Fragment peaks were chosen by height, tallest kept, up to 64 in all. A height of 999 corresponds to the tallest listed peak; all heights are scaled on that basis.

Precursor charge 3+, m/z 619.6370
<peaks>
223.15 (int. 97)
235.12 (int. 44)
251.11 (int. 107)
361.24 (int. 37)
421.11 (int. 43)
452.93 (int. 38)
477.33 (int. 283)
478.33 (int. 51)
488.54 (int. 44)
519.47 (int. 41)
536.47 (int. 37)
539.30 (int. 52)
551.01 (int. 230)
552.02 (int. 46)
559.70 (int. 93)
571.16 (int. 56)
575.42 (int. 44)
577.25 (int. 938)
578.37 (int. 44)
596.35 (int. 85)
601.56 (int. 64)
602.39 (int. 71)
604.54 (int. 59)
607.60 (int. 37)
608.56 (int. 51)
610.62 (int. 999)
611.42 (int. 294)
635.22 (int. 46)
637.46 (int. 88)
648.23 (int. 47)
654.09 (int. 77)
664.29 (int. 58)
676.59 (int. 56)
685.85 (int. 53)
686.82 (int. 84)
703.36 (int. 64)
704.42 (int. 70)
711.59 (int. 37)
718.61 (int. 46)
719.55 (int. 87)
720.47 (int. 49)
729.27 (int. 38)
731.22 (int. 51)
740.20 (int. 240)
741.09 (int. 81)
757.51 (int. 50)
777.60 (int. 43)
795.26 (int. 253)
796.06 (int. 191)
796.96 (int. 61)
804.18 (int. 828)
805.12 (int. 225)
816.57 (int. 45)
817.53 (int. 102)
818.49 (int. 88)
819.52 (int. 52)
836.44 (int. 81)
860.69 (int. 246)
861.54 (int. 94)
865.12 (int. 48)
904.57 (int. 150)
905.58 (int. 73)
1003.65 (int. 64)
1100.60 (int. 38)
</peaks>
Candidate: HIQGDRMDFPEVERK
Match confidence: 99%
Chemical formula: C79H125N25O25S
Mass error: -5.8 ppm
Share of listed intensity explained: 29%
Cleavages seen: 6 of 14
Protein match: 38 kDa ribosome-associated protein (Rap38, Q6Y682)
Protein positions: 116-130
Peak identities: 223.15 [a2]; 251.11 [b2]; 361.24 [b3-18]; 452.93 [y7^2+]; 477.33 [b8^2+]; 551.01 [b9^2+ or b5]; 654.09 [y10^2+]; 711.59 [y11^2+]; 757.51 [y6]; 804.18 [y13^2+]; 860.69 [y14^2+]; 904.57 [y7]; 905.58 [y7 iso1]; 1100.60 [b9]

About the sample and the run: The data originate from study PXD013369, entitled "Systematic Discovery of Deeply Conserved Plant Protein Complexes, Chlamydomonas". Material from Chlamydomonas reinhardtii was analysed. Experimental condition: run type: fraction series; strain: UTEX 2337 (cell wall-less); material: whole cells; extract: nuclear extract (CelLytic PN kit); method: size exclusion fractionation (BioSep-SEC-s4000), Orbitrap Fusion; fraction: 34. The peptides result from digestion with trypsin. MS2 resolution: low (0.5 m/z tolerance).